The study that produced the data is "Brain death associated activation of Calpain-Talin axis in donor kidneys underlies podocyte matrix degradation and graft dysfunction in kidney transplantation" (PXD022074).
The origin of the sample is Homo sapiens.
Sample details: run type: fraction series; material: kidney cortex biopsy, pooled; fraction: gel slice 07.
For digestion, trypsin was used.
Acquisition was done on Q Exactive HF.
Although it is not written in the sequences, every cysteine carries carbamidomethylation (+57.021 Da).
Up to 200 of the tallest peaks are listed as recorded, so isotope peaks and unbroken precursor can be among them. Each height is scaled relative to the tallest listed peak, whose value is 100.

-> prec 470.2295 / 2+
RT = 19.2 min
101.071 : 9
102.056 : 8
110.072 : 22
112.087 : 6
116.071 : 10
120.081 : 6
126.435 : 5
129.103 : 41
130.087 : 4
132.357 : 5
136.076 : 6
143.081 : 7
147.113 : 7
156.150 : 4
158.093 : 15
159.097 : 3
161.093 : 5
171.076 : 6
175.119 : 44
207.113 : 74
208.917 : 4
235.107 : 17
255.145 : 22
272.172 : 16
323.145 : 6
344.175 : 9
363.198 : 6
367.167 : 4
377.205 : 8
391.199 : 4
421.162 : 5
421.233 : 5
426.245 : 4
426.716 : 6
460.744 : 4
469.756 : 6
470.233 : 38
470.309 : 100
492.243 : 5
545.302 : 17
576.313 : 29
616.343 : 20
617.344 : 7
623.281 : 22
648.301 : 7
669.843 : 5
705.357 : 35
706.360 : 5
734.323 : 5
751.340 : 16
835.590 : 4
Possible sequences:
  SFEGKTDR, 0.98
Molecular formula: C39H62N12O15; Precursor error: -1.4 ppm; Share of listed intensity explained: 41%; Bonds covered: 5 of 7; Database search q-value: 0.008; Source protein: Insulin-degrading enzyme (IDE, P14735); Taxon: Homo sapiens; Neutral mass: 938.444 Da
Interpreted peaks: y1 = 175.12; y3 = 391.20; y5 = 576.31; y6 = 705.36; y7²⁺ = 426.72; b2 = 235.11; y1-NH3 = 158.09; y6-H2O²⁺ = 344.18; a2 = 207.11; precursor²⁺ = 470.23; Imm-E = 102.06; Imm-R-NH3 = 112.09; Imm-F = 120.08; y1-NH3+i = 159.10; y6+i = 706.36